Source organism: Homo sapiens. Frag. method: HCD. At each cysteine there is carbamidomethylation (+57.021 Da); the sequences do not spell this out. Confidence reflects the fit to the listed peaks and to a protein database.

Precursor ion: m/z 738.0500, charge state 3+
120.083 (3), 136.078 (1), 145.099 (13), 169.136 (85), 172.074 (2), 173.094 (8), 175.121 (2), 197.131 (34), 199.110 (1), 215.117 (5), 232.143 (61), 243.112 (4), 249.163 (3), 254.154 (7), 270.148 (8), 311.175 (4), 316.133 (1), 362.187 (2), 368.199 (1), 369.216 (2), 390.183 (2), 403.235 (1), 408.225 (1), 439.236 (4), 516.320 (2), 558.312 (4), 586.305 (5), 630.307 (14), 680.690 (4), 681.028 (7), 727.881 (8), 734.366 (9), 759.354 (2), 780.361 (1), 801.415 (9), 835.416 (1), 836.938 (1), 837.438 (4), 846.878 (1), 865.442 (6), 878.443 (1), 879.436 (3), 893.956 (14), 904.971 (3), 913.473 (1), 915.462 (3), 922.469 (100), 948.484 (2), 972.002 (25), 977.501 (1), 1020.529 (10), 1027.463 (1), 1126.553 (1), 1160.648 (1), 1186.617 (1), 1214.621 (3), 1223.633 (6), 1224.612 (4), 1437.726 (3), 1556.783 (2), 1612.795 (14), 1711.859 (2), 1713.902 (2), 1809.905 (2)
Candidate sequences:
* TAPVGGGAFPTIVEREPWDGR [99%]
Mods: none; Mass error: +9.4 ppm; Explained intensity: 85%; Protein match: Protein disulfide-isomerase A6 (PDIA6, Q15084); Protein's organism: Homo sapiens; Precursor neutral mass: 2211.128 Da; Residues the ladder does not order: T1-A2, P10-E14, P17-D19
Marked peaks:
175.121 → y1
232.143 → y2
630.307 → y5
759.354 → y6
915.462 → y7
727.881 → y12++
801.415 → y13++
836.938 → y14++
865.442 → y15++
893.956 → y16++
922.469 → y17++
972.002 → y18++
1020.529 → y19++
680.690 → y19+++
173.094 → b2
270.148 → b3
369.216 → b4
215.117 → y2-NH3
1027.463 → y8-NH3
1437.726 → y12-NH3
1711.859 → y15-H2O
408.225 → b5-H2O
837.438 → b10-H2O
145.099 → a2
169.136 → PV-CO internal
172.074 → GGG internal
197.131 → PV internal
199.110 → PT internal
243.112 → GGGA internal
254.154 → PVG internal
311.175 → PVGG internal
368.199 → PVGGG internal
439.236 → PVGGGA internal
120.083 → immonium F
681.028 → y19+++ isotope